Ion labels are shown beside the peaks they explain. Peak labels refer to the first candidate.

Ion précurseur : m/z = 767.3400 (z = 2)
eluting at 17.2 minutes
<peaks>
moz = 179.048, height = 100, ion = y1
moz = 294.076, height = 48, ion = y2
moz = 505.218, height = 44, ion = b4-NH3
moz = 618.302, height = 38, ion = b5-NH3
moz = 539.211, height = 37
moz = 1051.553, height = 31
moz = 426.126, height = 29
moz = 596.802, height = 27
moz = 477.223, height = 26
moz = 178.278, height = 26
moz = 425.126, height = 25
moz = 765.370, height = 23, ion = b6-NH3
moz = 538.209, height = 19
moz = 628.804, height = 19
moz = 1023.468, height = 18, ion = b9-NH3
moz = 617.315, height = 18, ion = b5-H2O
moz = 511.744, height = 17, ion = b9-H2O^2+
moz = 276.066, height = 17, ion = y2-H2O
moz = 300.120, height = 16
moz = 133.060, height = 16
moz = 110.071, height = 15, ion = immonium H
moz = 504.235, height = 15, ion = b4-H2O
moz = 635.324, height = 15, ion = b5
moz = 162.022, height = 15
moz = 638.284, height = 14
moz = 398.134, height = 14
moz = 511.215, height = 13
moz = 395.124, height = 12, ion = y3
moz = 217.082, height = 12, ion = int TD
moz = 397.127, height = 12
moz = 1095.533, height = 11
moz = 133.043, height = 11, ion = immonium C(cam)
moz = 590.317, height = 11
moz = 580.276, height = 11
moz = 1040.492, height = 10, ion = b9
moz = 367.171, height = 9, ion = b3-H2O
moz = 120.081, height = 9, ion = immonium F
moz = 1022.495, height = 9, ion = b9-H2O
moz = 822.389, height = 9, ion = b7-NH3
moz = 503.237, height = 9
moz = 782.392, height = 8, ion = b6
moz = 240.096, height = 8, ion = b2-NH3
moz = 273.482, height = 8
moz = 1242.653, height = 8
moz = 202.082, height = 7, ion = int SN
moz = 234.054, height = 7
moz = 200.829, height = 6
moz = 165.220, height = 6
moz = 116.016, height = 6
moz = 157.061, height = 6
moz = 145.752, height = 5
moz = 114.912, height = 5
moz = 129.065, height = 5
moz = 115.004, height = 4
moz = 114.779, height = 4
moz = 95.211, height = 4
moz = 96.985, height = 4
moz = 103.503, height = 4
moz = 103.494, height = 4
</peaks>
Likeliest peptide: QQQHLFGSNVTDC(+57.02) (almost certain, 99%)
Matched intensity: 51% | From protein: Serotransferrin (TF, P02787) | Location: 622-634 | Protein's organism: Homo sapiens

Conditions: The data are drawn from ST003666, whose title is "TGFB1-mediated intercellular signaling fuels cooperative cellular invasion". Organism: Homo sapiens. Conditions of this sample: material: conditioned medium; strain: leader subpopulation. Proteins were subjected to digestion with trypsin. Instrument: Thermo Orbitrap Fusion Lumos Tribrid; fragmentation: HCD.